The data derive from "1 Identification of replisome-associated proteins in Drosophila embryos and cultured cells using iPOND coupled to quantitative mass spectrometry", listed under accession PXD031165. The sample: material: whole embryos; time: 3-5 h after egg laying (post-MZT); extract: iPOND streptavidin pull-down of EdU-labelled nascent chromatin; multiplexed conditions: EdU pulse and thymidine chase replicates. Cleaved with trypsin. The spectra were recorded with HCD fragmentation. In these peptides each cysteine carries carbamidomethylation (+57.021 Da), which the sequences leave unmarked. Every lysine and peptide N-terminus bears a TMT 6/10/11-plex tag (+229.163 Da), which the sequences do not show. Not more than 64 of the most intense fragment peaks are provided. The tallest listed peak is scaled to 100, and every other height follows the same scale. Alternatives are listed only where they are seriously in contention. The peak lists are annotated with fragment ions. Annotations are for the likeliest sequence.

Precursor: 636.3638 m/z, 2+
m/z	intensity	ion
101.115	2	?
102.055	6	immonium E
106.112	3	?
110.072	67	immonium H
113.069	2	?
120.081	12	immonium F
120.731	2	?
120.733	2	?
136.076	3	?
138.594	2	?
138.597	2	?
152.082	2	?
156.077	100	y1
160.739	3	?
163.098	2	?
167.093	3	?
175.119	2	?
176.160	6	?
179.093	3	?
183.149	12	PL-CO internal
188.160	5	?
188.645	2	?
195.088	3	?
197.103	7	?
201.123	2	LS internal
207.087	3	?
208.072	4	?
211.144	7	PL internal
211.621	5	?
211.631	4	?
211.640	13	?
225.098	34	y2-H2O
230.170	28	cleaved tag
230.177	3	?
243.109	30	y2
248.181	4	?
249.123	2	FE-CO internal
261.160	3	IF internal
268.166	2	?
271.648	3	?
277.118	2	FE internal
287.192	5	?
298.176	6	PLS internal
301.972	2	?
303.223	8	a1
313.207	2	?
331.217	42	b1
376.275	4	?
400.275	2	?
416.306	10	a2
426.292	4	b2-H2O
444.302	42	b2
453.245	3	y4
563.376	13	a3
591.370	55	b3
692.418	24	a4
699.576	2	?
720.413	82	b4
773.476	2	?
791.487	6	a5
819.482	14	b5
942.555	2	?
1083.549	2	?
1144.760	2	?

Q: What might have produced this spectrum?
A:
  TIFEVPLSH - secure